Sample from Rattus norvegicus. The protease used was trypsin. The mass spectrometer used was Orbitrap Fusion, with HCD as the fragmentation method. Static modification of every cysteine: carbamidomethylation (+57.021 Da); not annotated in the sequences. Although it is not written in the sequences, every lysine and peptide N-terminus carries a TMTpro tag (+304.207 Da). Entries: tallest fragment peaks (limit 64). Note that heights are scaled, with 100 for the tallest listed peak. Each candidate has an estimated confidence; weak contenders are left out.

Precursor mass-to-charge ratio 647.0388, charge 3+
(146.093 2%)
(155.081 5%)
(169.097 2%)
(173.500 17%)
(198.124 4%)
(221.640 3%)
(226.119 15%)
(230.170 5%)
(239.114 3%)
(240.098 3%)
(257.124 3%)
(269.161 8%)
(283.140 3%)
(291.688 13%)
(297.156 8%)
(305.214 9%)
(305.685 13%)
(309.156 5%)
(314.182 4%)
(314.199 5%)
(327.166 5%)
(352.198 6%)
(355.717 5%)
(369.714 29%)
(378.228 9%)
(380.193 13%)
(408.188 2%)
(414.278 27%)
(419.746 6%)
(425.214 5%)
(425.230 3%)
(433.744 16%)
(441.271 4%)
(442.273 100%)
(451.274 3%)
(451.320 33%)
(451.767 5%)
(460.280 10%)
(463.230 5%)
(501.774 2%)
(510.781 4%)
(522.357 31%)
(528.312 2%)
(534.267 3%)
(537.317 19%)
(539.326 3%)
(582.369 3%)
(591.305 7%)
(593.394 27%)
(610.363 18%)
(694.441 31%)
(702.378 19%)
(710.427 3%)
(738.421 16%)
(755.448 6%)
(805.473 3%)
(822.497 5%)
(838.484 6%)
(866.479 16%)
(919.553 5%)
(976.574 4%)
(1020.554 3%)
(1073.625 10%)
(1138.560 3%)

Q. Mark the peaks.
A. 451.320 = y1+ +K, 522.357 = y2+ +A, 593.394 = y3+ +A, 694.441 = y4+ +T, 822.497 = y5+ +Q, 919.553 = y6+ +P, 460.280 = y6++, 976.574 = y7+ +G, 1073.625 = y8+ +P, 537.317 = y8++, 442.273 = b1+ +H, 221.640 = b1++, 539.326 = b2+ +P, 610.363 = b3+ +A, 305.685 = b3++, 738.421 = b4+ +Q, 369.714 = b4++, 866.479 = b5+ +Q, 433.744 = b5++, 1020.554 = b7+ +PG, 510.781 = b7++, 805.473 = y5-NH3+, 451.274 = y6-H2O++, 451.767 = y6-NH3++, 528.312 = y8-H2O++, 425.230 = b5-NH3++, 501.774 = b7-H2O++, 414.278 = a1+, 582.369 = a3+, 710.427 = a4+, 838.484 = a5+, 155.081 = PG internal, 169.097 = PA internal, 198.124 = QP-CO internal, 226.119 = QP internal, 257.124 = QQ internal, 283.140 = QPG internal, 297.156 = PAQ internal, 309.156 = PQT-H2O internal, 327.166 = PQT internal, 380.193 = QPGP internal, 425.214 = PAQQ internal, 305.214 = intact tag

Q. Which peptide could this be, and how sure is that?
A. {"HPAQQPGPQTAAK": 0.99}

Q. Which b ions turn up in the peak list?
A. b1, b2, b3, b4, b5 and b7.

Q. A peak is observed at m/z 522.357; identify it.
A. m/z 522.357 is due to y2+, that is, the last 2 residues (AK), charge 1+.